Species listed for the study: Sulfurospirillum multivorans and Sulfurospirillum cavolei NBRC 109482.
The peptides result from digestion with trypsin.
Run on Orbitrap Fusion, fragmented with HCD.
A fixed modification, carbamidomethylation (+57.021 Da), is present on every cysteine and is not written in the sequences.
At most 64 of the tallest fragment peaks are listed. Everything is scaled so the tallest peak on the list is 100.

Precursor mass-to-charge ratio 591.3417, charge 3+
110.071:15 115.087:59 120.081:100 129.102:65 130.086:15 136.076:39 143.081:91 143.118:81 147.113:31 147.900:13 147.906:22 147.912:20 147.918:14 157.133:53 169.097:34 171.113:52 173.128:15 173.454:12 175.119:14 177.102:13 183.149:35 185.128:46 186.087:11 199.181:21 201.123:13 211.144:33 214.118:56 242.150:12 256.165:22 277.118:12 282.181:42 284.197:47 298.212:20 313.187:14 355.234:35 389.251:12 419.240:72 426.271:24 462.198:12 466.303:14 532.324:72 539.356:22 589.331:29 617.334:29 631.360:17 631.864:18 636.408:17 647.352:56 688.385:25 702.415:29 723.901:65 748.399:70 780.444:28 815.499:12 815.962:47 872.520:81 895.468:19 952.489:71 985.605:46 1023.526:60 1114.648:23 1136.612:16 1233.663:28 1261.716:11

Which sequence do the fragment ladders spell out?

Taking the precursor at m/z 591.3417 with its charge of 3+, we get a neutral mass of 1771.003 Da.

In the y series, reading runs from the C-terminus and begins at water plus a proton (19.018):
y1 175.119: +156.101 = R
y3 419.240: +244.121 = perhaps F + P, or L/I + M (order unknown)
y4 532.324: +113.084 = L/I
y5 647.352: +115.028 = D
y6 748.399: +101.047 = T
y7 895.468: +147.069 = F
y8 952.489: +57.021 = G
y9 1023.526: +71.037 = A
y10 1136.612: +113.086 = L/I
y11 1233.663: +97.051 = P
How far from the last y ion to MH+? 538.35 = unidentified residues

The b series is read from the N-terminus and starts from a proton (1.007):
b2 171.113: +170.106 = perhaps A + V, or G + L/I (order unknown)
b3 284.197: +113.084 = L/I
b4 355.234: +71.037 = A
b6 539.356: +184.122 = perhaps A + L/I (order unknown)
b7 636.408: +97.052 = P

That gives <170.106>LA<184.122>PLAGFTDL<244.121>R; these steps do not settle the rest. Each L may be isoleucine.

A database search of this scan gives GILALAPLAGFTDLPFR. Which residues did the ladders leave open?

Gap 170.106 -> GI (170.106)
Gap 184.122 -> LA (184.121)
Gap 244.121 -> PF (244.121)
The peptide's calculated mass is 1771.003 Da.

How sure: 0.99
Labelled peaks:
| m/z | ion |
|---|---|
| 120.08 | immonium F |
| 143.12 | a2 |
| 171.11 | b2 |
| 175.12 | y1 |
| 242.15 | internal LAG |
| 256.17 | internal ALA |
| 282.18 | internal LAP |
| 284.20 | b3 |
| 298.21 | internal ILA |
| 355.23 | b4 |
| 419.24 | y3 |
| 532.32 | y4 |
| 539.36 | b6 |
| 617.33 | y11^2 |
| 636.41 | b7 |
| 647.35 | y5 |
| 748.40 | y6 |
| 895.47 | y7 |
| 952.49 | y8 |
| 1023.53 | y9 |
| 1136.61 | y10 |
| 1233.66 | y11 |